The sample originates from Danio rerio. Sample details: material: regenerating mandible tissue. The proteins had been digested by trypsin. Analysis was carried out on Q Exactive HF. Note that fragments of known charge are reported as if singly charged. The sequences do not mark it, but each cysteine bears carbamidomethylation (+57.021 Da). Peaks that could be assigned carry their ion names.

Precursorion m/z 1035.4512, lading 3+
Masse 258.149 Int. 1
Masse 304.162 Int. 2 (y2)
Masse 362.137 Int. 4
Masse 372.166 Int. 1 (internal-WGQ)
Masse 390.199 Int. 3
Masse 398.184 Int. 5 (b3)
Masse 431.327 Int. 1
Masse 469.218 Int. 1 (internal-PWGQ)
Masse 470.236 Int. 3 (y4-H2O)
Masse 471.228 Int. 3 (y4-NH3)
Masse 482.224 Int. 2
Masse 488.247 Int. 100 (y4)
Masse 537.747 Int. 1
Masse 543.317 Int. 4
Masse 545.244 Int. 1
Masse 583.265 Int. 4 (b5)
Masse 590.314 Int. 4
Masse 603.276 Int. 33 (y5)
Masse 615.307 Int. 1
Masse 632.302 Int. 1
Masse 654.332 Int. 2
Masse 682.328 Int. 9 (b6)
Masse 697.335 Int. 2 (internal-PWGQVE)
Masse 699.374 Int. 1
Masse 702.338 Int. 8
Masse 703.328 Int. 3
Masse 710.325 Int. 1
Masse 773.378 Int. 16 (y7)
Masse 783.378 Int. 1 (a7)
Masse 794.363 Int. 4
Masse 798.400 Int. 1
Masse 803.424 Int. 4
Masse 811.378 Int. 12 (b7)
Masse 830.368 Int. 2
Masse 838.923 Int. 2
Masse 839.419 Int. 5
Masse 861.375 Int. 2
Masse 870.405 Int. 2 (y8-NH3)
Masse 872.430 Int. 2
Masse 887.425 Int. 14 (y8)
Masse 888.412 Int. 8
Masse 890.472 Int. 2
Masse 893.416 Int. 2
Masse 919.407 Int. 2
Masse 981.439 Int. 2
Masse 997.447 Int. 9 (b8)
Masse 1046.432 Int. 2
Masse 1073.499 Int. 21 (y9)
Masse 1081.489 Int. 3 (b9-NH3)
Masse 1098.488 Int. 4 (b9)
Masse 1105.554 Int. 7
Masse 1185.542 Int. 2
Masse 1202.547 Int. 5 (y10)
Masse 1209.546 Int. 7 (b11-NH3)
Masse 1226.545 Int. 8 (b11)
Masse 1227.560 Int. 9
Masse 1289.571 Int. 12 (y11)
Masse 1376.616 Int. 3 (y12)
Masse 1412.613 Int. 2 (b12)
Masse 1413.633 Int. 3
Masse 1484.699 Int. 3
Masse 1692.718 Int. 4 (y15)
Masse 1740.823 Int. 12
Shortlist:
- NPWGQVEWTGAWSDNSSEWNGIDPSER | moderate, 70%
- NPWGQVEWTGAWSDNSSEWNAVDPSER | very weak, 20%
Neutral mass: 3103.332 Da